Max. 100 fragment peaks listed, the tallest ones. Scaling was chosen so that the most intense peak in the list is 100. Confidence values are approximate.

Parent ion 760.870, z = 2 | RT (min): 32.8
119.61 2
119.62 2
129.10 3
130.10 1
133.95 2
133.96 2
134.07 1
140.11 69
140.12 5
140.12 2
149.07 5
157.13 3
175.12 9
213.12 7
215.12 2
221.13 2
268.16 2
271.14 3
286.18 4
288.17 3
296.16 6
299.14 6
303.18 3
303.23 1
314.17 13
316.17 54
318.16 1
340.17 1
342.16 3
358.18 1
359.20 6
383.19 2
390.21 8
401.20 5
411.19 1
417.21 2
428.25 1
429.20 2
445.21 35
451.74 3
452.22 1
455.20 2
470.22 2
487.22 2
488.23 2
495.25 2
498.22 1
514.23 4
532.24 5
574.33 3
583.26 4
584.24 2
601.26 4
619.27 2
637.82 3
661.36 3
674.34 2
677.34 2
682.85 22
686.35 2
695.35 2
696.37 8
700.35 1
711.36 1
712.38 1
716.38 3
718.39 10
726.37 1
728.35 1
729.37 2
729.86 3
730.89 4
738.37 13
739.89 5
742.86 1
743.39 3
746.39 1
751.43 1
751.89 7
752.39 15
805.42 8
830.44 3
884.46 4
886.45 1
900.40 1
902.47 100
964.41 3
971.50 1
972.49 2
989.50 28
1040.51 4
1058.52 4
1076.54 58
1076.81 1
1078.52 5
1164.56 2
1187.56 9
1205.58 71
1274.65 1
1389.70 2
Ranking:
  MK[+56.0262]ESSPSGSK[+56.0262]SQR [90%]
Mods: propionylation on K2 and propionylation on K10 | Elemental formula: C61H105N19O24S | Protein match: MICOS complex subunit MIC19 (CHCHD3, Q9NX63) | Protein's organism: Homo sapiens | Order taken from the database: none
Assigned peaks: y1 (175.12), K[+56.0262]E-CO internal (286.18), a2 (288.17), K[+56.0262]E-H2O internal (296.16), b2-NH3 (299.14), y2 (303.18), K[+56.0262]E internal (314.17), b2 (316.17), K[+56.0262]ES-H2O internal (383.19), y3 (390.21), K[+56.0262]ES internal (401.20), a3 (417.21), b3 (445.21), y8²⁺ (451.74), y9²⁺ (495.25), b4-H2O (514.23), b4 (532.24), y4 (574.33), b5-H2O (601.26), b5 (619.27), y5 (661.36), y12-H2O²⁺ (686.35), y12²⁺ (695.35), y6 (718.39), y7 (805.42), y8-H2O (884.46), y8 (902.47), y9-H2O (971.50), y9 (989.50), y10-H2O (1058.52), y10 (1076.54), y11-H2O (1187.56), y11 (1205.58), y12 (1389.70)

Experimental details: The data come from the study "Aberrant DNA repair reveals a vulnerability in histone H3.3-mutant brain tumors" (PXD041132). The sample under study is from Homo sapiens. The protease here was trypsin. Which instrument and fragmentation? Q Exactive HF and HCD.